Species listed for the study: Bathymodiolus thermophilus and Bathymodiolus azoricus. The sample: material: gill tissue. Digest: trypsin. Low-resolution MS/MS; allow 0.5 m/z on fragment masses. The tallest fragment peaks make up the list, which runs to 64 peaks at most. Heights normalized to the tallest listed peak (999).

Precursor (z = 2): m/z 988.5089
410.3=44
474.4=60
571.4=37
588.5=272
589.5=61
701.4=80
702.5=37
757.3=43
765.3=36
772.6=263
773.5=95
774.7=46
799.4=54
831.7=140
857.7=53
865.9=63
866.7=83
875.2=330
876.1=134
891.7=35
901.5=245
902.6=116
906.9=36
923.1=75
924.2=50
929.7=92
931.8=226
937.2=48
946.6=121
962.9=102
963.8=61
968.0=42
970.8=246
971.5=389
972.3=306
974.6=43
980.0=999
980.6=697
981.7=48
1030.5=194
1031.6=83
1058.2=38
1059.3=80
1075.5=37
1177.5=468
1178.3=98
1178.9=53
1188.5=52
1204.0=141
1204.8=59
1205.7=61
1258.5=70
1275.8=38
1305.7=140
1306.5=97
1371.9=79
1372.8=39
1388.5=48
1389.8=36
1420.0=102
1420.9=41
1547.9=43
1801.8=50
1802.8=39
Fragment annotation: 474.4 = y3, 588.5 = y4, 701.4 = y5, 772.6 = y6, 901.5 = y7, 1030.5 = y8, 1177.5 = y9, 1305.7 = y10, 1420.0 = y11, 1547.9 = y12, 831.7 = y13++, 875.2 = y14++, 931.8 = y15++, 799.4 = b7, 946.6 = b8, 1075.5 = b9, 1204.8 = b10, 1275.8 = b11, 1801.8 = b15, 571.4 = y4-NH3, 1258.5 = b11-NH3, 1371.9 = b12-NH3, 980.0 = precursor-H2O++, 702.5 = y5 M+1, 773.5 = y6 M+1, 902.6 = y7 M+1, 1031.6 = y8 M+1, 1178.3 = y9 M+1, 1306.5 = y10 M+1, 1372.8 = b12-NH3 M+1, 1420.9 = y11 M+1, 1802.8 = b15 M+1
Peptide: NLSNQNKFEEAINWLR (0.99)
PTMs: none
Formula: C87H134N26O27
Theoretical neutral mass: 1974.9912 Da
Explained intensity: 59%
Cleavages seen: 14 of 15
Residues whose order the peaks leave open: W14-L15